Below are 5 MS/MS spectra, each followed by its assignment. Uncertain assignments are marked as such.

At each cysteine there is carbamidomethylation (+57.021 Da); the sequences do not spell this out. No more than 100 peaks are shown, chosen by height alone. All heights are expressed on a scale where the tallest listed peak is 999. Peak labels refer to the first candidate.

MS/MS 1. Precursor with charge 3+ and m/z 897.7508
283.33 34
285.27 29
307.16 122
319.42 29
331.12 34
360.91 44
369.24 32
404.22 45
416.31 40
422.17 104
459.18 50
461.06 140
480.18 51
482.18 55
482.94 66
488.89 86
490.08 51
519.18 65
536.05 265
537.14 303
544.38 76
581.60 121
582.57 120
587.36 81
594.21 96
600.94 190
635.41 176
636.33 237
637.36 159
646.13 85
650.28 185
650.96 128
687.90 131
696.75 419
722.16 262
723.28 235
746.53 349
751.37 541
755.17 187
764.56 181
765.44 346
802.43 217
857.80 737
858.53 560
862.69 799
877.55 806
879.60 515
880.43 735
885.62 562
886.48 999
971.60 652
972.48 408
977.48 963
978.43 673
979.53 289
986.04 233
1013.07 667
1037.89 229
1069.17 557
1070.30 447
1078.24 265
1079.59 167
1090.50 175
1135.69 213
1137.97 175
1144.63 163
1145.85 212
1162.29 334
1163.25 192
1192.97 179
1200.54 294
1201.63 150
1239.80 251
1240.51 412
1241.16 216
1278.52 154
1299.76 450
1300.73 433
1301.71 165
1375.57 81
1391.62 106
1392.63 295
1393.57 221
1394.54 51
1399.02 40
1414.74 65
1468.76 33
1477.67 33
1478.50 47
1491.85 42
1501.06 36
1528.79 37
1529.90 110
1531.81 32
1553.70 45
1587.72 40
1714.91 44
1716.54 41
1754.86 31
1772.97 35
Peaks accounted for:
m/z 307.16: y2
m/z 369.24: b4
m/z 404.22: y3-H2O
m/z 422.17: y3
m/z 480.18: b5-H2O
m/z 537.14: y4
m/z 600.94: b11(2+)
m/z 635.41: b6
m/z 636.33: y5
m/z 650.28: b12(2+)
m/z 687.90: y13-H2O(2+)
m/z 696.75: y13(2+)
m/z 746.53: y14(2+)
m/z 764.56: b7-H2O or b14(2+)
m/z 857.80: b16(2+)
m/z 1069.17: b21-H2O(2+)
m/z 1078.24: b21(2+)
m/z 1135.69: b22(2+)
m/z 1162.29: y21(2+)
m/z 1192.97: b23(2+)
m/z 1200.54: b11
m/z 1201.63: b11+i
m/z 1240.51: y23(2+)
m/z 1278.52: y12
m/z 1299.76: b12
m/z 1300.73: b12+i
m/z 1375.57: y13-NH3
m/z 1392.63: y13
m/z 1393.57: y13+i
m/z 1491.85: y14
m/z 1528.79: b14
Peptide candidates: {"IVGVEHFTGPYVNDGQGPTSVN[Deamidated]DCK": "60%", "IVGVEHFTGPYVNDGQ[Deamidated]GPTSVNDCK": "25%", "IVGVEHFTGPYVN[Deamidated]DGQGPTSVNDCK": "10%"}
Too few site-determining ions to place the modification firmly.

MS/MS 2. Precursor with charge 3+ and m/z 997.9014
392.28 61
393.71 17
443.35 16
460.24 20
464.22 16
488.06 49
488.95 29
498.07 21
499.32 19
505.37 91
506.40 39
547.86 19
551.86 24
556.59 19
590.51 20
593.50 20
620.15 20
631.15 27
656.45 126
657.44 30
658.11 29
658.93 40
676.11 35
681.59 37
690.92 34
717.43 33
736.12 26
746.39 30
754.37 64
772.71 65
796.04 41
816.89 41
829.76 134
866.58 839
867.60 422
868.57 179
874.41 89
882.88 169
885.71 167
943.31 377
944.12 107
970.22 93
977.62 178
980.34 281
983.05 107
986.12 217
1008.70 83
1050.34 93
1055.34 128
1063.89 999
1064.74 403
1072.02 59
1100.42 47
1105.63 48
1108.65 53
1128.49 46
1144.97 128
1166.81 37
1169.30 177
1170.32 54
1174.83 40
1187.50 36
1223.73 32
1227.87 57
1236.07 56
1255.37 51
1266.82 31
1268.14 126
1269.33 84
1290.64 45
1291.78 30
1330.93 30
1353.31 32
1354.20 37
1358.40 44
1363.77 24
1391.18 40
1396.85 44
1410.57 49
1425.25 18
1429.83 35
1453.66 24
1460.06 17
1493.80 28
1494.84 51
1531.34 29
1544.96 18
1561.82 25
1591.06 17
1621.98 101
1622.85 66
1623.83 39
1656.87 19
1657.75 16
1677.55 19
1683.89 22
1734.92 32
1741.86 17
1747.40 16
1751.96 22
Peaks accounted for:
m/z 392.28: b3
m/z 460.24: y4
m/z 505.37: b4
m/z 506.40: b4+i
m/z 656.45: y6
m/z 772.71: b13(2+)
m/z 866.58: y8
m/z 867.60: y8+i
m/z 885.71: b15(2+)
m/z 943.31: b16(2+) or y25(3+)
m/z 977.62: y9-NH3
m/z 1063.89: b18(2+)
m/z 1266.82: b22(2+)
m/z 1396.85: b12-H2O
m/z 1656.87: b14
m/z 1657.75: b14+i
m/z 1751.96: b15-H2O
Peptide candidates: {"[Formyl]-HLILPEKYPPPTELLDLQPLPVTALR": "40%"}

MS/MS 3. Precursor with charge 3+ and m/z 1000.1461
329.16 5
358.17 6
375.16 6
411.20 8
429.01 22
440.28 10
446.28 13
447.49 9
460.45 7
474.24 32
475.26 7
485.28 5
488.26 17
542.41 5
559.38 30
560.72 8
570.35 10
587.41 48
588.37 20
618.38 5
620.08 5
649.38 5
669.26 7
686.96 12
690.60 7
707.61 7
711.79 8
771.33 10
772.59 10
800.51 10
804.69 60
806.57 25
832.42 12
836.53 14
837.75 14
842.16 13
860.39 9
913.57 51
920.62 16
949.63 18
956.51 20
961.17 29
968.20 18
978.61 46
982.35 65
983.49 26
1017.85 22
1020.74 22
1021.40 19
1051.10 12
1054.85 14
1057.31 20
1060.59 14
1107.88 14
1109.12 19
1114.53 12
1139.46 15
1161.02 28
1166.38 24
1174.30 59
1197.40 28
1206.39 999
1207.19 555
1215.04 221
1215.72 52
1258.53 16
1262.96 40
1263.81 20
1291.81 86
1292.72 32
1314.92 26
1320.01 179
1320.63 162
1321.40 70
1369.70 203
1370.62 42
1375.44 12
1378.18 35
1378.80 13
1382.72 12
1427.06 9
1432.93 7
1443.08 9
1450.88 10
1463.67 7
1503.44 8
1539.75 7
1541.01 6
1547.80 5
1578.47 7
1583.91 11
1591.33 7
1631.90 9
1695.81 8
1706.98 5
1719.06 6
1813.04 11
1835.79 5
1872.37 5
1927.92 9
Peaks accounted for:
m/z 474.24: b5
m/z 475.26: b5+i
m/z 559.38: a6
m/z 587.41: b6
m/z 588.37: b6+i
m/z 913.57: y24(3+)
m/z 1206.39: y20(2+)
m/z 1262.96: y21(2+)
m/z 1291.81: y22(2+)
m/z 1320.01: y23(2+)
m/z 1369.70: y24(2+)
Peptide candidates: {"IFVGGIPSSVDDDEFKEFFM[Oxidation]Q[Deamidated]FGELK": "50%", "IFVGGIPSSVDDDEFKEFFM[Oxidation]QFGELK isolated at M+1": "40%"}
Deamidation and a 13C precursor both add about 1 Da.

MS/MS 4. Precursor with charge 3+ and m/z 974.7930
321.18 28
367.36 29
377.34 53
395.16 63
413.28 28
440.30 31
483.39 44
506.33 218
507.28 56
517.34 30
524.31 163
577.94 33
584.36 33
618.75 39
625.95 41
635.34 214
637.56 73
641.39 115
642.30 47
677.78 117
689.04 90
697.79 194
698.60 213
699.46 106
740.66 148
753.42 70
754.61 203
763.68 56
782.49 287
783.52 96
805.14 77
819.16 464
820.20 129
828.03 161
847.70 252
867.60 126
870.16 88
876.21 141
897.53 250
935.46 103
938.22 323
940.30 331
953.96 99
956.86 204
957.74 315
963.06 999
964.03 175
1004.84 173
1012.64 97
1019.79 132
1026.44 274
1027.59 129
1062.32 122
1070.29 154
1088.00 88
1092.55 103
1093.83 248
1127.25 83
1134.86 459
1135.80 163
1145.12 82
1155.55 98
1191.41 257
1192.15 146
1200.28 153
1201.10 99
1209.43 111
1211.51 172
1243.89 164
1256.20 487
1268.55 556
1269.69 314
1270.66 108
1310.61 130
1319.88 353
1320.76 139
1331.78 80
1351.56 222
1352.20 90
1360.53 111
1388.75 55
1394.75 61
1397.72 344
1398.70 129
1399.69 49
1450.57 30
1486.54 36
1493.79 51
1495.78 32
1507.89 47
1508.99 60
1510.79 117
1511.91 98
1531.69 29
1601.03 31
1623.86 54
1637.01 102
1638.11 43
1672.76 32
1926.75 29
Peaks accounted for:
m/z 395.16: b3-H2O
m/z 413.28: b3
m/z 506.33: y6
m/z 507.28: y6+i
m/z 524.31: b4-H2O
m/z 577.94: y11(2+)
m/z 635.34: y7
m/z 637.56: b5-H2O
m/z 782.49: y8
m/z 783.52: y8+i
m/z 819.16: b13-H2O(2+)
m/z 828.03: b13(2+)
m/z 847.70: b14-H2O(2+)
m/z 867.60: b7-H2O
m/z 876.21: b15-H2O(2+)
m/z 897.53: y9
m/z 938.22: y18(2+)
m/z 940.30: b16-H2O(2+)
m/z 1004.84: b17-H2O(2+)
m/z 1019.79: y19(2+)
m/z 1026.44: y10
m/z 1027.59: y10+i
m/z 1070.29: y20(2+)
m/z 1134.86: y21(2+)
m/z 1191.41: y22(2+)
m/z 1200.28: b20-H2O(2+)
m/z 1209.43: b20(2+)
m/z 1211.51: y12
m/z 1243.89: b21-H2O(2+)
m/z 1268.55: y13
m/z 1269.69: y13+i
m/z 1319.88: y24(2+)
m/z 1360.53: b24(2+)
m/z 1388.75: b25(2+)
m/z 1394.75: b11-H2O
m/z 1397.72: y14
m/z 1398.70: y14+i
m/z 1493.79: y15-NH3
m/z 1507.89: b12-H2O
m/z 1510.79: y15
m/z 1511.91: y15+i
m/z 1623.86: y16
Peptide candidates: {"[Acetyl]-LEKEIETYHNLLEGGQEDFESSGAGK": "65%"}

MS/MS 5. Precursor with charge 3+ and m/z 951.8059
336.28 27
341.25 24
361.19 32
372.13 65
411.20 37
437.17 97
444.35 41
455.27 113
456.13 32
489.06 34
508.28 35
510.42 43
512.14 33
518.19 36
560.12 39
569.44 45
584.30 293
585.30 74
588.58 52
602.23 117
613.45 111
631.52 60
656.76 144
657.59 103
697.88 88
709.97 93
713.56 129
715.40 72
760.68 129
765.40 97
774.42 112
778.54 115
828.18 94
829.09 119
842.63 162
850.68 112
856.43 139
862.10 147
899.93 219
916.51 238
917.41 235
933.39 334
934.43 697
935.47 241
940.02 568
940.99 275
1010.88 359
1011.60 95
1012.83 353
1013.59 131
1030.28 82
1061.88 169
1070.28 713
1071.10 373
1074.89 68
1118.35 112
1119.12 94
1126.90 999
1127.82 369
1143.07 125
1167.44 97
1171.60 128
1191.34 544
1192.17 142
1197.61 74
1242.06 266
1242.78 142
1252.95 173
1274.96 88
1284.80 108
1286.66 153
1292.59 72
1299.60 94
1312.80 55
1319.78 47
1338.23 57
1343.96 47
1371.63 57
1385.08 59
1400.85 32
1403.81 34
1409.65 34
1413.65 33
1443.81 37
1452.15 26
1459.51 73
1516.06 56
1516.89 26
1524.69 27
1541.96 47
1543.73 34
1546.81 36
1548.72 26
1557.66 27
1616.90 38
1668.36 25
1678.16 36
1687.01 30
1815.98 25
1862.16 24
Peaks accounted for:
m/z 372.13: b3
m/z 455.27: b4-H2O
m/z 456.13: b4-H2O+i
m/z 518.19: y4
m/z 584.30: b5-H2O
m/z 585.30: b5-H2O+i
m/z 602.23: b5
m/z 613.45: y10(2+) or y5-H2O
m/z 631.52: y5
m/z 656.76: y11(2+)
m/z 713.56: y12(2+)
m/z 715.40: b6
m/z 828.18: y21(3+)
m/z 862.10: y22(3+)
m/z 916.51: a8
m/z 940.02: b16(2+)
m/z 1012.83: y17(2+)
m/z 1070.28: y18(2+)
m/z 1126.90: y19(2+)
m/z 1171.60: b10
m/z 1191.34: y20(2+)
m/z 1242.06: y21(2+)
m/z 1312.80: y11
m/z 1524.69: b13-NH3
Peptide candidates: {"[Formyl]-ELTTEIDNNIEQISSYKSEITELR": "80%", "ELT[Formyl]TEIDNNIEQISSYKSEITELR": "5%"}
Too few site-determining ions to place the modification firmly.

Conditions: The sample comes from Arabidopsis thaliana. The enzyme used for digestion was trypsin. Analysis was carried out on LTQ Orbitrap Velos. Expect fragment mass errors of up to 0.5 m/z.